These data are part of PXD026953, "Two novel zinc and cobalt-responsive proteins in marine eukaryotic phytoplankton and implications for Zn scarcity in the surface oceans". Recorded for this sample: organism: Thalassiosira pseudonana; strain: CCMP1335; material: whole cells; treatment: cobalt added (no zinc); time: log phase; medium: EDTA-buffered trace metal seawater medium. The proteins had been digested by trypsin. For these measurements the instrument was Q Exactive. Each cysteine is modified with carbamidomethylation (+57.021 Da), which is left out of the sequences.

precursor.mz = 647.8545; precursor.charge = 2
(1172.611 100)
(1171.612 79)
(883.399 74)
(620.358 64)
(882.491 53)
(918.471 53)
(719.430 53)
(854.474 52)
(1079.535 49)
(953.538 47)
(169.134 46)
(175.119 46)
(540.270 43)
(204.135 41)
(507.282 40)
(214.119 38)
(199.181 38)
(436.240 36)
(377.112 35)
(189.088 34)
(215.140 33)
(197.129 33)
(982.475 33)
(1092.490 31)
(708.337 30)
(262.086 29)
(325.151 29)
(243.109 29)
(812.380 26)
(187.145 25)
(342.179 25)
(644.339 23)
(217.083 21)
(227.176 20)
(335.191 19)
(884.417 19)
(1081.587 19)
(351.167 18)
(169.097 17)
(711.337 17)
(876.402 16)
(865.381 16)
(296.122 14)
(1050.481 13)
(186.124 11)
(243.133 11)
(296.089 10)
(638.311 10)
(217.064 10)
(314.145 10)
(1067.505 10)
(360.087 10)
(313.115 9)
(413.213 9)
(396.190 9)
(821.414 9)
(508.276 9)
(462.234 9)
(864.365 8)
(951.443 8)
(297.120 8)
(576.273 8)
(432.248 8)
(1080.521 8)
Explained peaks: 335.191: y3 +STK, 436.240: y4 +T, 507.282: y5 +A, 620.358: y6 +I, 719.430: y7 +V, 882.491: y8 +Y, 953.538: y9 +A, 1081.587: y10 +Q, 214.119: b2 +VN, 342.179: b3 +Q, 413.213: b4 +A, 576.273: b5 +Y, 325.151: b3-NH3, 396.190: b4-NH3, 186.124: a2, 314.145: internal NQA, 462.234: internal QAYV
Match: VNQAYVIATSTK
Estimated confidence: firm
Modified residues: none
Theoretical neutral mass: 1293.6929 Da
Error: +1.2 ppm
Intensity explained: 27%
Bonds covered: 8 of 11
Source protein: 60S ribosomal protein L6 (RL6, B8CBR7)
Position in protein: 80-91
Observed mass: 1293.694 Da
Residues whose order the peaks leave open: V1-N2, S10-K12